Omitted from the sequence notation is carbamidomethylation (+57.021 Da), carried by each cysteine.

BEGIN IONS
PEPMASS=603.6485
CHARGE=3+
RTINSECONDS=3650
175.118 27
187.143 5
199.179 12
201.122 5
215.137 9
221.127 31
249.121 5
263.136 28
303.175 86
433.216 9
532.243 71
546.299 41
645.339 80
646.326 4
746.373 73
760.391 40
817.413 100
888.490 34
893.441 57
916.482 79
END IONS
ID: RFEIVDGVFTLNDQR
Match confidence: very high, 99%
Calculated mass: 1807.9217 Da | Explained intensity: 84% | Cleavages seen: 9 of 14 | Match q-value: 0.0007
Fragment ions: 175.118: y1 | 187.143: int(TL-CO) | 215.137: int(TL) | 221.127: int(FT-CO) | 249.121: int(FT) | 303.175: y2 | 433.216: b3 | 532.243: y4 | 546.299: b4 | 746.373: y6 | 760.391: b6 | 817.413: b7 | 888.490: a8 | 893.441: y7 | 916.482: b8

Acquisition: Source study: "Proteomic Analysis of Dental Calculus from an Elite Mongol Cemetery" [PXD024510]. Sample details: organism: Homo sapiens; material: dental calculus (archaeological); extract: SP3 protein extraction, trypsin digest. Protease: trypsin. The instrument in this experiment was Q Exactive.